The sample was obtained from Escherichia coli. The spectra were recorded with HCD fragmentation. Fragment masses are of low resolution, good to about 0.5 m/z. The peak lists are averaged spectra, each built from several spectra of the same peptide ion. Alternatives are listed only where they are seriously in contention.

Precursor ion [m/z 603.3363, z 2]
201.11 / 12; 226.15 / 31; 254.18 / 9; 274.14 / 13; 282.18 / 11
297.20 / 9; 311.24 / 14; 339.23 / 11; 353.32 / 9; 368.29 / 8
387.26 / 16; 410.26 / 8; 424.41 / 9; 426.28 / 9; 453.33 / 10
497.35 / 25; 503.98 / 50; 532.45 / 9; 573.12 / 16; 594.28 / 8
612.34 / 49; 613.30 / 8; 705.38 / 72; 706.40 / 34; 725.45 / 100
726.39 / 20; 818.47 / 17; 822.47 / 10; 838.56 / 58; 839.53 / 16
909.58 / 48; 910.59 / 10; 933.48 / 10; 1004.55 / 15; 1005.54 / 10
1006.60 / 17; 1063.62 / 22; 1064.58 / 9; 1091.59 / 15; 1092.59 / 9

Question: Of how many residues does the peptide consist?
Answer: Number of residues: 12.

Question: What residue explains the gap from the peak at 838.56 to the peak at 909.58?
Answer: Spacing 71.02 -> alanine (A), residue mass 71.04.

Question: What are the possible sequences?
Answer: AAGPALLDAC[Carbamidomethyl]L[Label:13C(6)]K
Probability correct: 99%
Alternatives: -

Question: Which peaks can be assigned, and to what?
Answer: 426.28: y3, 497.35: y4, 612.34: y5, 725.45: y6, 838.56: y7, 909.58: y8, 1006.60: y9, 503.98: y9^2, 1063.62: y10, 532.45: y10^2, 297.20: b4, 368.29: b5, 453.33: a6, 613.30: y5 13C, 726.39: y6 13C, 839.53: y7 13C, 910.59: y8 13C, 1064.58: y10 13C

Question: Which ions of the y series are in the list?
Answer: y3, y4, y5, y6, y7, y8, y9 and y10.

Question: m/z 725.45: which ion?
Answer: m/z 725.45 corresponds to y6, i.e. the last 6 residues (LDACLK), charge 1+.